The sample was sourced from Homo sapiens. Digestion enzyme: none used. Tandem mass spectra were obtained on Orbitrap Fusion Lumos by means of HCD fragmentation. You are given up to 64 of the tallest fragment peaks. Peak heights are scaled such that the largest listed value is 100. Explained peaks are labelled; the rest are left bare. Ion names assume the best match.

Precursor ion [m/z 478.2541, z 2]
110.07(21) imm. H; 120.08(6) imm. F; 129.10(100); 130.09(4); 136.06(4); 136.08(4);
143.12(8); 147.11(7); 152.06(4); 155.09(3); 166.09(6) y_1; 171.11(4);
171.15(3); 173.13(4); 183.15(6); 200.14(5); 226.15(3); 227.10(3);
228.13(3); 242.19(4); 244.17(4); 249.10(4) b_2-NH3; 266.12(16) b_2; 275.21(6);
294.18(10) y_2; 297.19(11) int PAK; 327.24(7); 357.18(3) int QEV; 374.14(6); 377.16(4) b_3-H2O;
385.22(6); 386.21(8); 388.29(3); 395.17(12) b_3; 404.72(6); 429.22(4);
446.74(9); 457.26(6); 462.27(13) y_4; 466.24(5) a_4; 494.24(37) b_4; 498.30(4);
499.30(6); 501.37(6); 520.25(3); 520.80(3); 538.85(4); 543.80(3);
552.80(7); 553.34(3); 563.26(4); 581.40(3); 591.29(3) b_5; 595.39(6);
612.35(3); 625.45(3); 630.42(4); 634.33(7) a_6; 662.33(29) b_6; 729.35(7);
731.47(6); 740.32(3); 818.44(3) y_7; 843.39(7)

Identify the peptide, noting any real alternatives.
{"HQEVPAKF": 0.99}

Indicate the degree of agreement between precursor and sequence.
Since the calculated m/z is 478.2534, the error works out to +1.4 ppm.